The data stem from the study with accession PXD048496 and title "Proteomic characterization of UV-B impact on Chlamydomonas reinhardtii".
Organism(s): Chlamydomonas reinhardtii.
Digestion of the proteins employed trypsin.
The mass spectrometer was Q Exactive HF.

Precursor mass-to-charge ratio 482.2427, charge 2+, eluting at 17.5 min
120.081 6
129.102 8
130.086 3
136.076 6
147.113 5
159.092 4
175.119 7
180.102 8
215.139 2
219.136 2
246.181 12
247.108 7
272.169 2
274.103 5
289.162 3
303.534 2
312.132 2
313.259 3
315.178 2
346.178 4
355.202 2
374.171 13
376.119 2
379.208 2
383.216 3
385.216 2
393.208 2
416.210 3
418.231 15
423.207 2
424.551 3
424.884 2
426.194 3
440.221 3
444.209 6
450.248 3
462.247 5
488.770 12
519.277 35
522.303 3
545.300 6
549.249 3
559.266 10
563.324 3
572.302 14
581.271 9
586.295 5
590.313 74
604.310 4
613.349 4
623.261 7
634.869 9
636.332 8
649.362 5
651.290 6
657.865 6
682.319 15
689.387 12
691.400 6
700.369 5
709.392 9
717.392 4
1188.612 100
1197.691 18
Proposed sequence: (-17.03)-QYVATGDVK
Estimated confidence: 99%
Close rivals: nothing close
Modified residues: cyclisation to pyroglutamate on the N-terminus | Molecular formula: C43H66N10O15 | Monoisotopic mass: 962.4709 Da | Error: -0.1 ppm | Intensity explained: 38% | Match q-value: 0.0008 | Observed mass: 962.471 Da | Residues the ladder does not order: Q1-Y2, G6-D7
Peak assignments:
120.081 6 ?
129.102 8 y1-H2O
130.086 3 y1-NH3
136.076 6 immonium Y
147.113 5 y1
159.092 4 ?
175.119 7 ?
180.102 8 ?
215.139 2 ?
219.136 2 ?
246.181 12 y2
247.108 7 a2
272.169 2 ?
274.103 5 internal-TGD
289.162 3 ?
303.534 2 ?
312.132 2 ?
313.259 3 ?
315.178 2 ?
346.178 4 a3
355.202 2 ?
374.171 13 b3
376.119 2 ?
379.208 2 ?
383.216 3 ?
385.216 2 ?
393.208 2 ?
416.210 3 ?
418.231 15 y4
423.207 2 ?
424.551 3 ?
424.884 2 ?
426.194 3 ?
440.221 3 ?
444.209 6 ?
450.248 3 ?
462.247 5 ?
488.770 12 ?
519.277 35 y5
522.303 3 ?
545.300 6 ?
549.249 3 ?
559.266 10 ?
563.324 3 ?
572.302 14 y6-H2O
581.271 9 ?
586.295 5 ?
590.313 74 y6
604.310 4 ?
613.349 4 ?
623.261 7 ?
634.869 9 ?
636.332 8 ?
649.362 5 ?
651.290 6 ?
657.865 6 ?
682.319 15 ?
689.387 12 y7
691.400 6 ?
700.369 5 ?
709.392 9 ?
717.392 4 ?
1188.612 100 ?
1197.691 18 ?